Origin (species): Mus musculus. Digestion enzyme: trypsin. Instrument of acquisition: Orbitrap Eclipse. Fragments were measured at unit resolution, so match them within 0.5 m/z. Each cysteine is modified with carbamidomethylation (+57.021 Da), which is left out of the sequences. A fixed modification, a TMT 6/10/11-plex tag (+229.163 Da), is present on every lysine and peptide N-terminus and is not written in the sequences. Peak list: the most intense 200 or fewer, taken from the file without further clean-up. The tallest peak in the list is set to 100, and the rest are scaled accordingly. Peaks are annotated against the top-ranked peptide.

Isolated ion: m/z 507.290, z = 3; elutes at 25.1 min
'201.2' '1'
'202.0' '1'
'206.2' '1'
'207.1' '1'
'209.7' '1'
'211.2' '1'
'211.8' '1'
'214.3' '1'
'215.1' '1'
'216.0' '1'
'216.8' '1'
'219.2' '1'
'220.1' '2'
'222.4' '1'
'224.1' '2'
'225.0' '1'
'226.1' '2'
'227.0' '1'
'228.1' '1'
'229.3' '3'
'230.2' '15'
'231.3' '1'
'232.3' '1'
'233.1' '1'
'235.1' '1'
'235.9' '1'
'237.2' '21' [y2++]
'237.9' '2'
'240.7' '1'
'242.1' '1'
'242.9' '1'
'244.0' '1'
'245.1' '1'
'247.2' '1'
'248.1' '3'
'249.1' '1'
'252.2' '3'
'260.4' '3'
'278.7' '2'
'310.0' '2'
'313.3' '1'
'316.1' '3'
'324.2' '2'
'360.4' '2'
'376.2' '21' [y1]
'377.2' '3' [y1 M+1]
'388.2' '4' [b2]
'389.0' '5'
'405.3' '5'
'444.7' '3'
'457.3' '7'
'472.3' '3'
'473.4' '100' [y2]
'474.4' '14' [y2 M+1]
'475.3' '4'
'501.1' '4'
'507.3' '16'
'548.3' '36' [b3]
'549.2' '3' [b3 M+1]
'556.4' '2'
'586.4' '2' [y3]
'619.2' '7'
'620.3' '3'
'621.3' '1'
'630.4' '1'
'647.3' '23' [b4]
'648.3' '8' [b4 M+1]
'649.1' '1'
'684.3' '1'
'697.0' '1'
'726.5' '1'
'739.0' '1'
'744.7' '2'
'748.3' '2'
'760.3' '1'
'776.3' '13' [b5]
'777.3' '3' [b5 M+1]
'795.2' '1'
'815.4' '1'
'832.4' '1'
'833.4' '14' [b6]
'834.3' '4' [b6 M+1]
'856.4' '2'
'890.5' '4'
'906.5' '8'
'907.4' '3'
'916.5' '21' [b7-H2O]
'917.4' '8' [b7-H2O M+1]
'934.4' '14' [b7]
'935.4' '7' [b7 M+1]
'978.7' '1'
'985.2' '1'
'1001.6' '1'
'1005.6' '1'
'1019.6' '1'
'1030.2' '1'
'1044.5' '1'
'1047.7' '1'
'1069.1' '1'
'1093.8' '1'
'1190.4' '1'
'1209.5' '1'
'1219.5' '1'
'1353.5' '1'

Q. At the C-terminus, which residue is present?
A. Lysine (K).

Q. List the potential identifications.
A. GTCVEGTIPK
Posterior probability: 99%